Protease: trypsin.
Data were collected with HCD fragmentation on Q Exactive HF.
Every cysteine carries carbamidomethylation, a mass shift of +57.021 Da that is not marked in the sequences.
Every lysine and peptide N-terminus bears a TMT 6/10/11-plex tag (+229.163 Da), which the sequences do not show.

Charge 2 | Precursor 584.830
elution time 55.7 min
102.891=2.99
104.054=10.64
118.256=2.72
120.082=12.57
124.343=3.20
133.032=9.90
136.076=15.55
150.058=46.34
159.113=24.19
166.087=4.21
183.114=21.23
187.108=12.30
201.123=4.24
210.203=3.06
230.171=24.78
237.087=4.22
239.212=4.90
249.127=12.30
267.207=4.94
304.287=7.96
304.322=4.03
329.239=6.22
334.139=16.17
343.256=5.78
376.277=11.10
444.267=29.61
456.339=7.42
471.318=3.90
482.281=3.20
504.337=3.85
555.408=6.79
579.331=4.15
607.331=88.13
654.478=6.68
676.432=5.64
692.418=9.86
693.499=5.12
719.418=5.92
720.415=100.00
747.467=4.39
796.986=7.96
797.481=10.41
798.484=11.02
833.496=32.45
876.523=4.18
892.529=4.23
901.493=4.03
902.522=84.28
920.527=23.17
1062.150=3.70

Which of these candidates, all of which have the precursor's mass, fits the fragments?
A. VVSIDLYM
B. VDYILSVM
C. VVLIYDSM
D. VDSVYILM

Choice B (VDYILSVM).

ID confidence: confident, 99%
Annotated peaks:
mz,ion
104.054,imm(M)
136.076,imm(Y)
150.058,y1
159.113,int(SV-CO)
183.114,int(LS-H2O)
187.108,int(SV)
201.123,int(LS)
230.171,whole tag
249.127,y2
329.239,b1
444.267,b2
579.331,a3
607.331,b3
692.418,a4
720.415,b4
833.496,b5
902.522,b6-H2O
920.527,b6